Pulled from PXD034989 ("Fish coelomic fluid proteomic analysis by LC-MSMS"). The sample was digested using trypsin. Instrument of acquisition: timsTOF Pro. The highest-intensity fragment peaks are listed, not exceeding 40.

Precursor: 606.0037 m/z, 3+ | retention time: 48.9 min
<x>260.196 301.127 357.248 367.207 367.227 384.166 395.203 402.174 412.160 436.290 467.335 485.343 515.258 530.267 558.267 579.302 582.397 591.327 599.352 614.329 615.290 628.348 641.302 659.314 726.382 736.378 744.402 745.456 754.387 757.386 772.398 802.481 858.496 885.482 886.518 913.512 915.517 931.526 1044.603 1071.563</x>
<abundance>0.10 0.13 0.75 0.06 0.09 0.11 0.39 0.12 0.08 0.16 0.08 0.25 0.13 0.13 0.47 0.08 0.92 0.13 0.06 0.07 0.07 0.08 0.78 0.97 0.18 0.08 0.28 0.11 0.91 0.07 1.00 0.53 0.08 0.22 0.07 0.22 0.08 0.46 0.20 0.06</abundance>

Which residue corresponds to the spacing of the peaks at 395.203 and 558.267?
That is a gap of 163.064, so it matches tyrosine (Y) (residue mass 163.063).

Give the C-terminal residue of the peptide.
K = lysine.

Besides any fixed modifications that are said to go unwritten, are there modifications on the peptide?
No modification to report.

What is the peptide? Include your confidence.
SAVHYTLIEGYPKPLK (99%)

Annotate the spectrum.
mz,ion
772.398,b7
659.314,b6
582.397,y5
754.387,b7-H2O
641.302,b6-H2O
357.248,y3
802.481,y7
558.267,b5
931.526,y8
395.203,b4
744.402,a7
485.343,y4
913.512,y8-H2O
885.482,b8
1044.603,y9
436.290,internal PKPL
515.258,internal HYTL
301.127,internal HY
402.174,internal HYT
384.166,internal HYT-H2O
745.456,y6
260.196,y2
467.335,y4-H2O
367.207,a4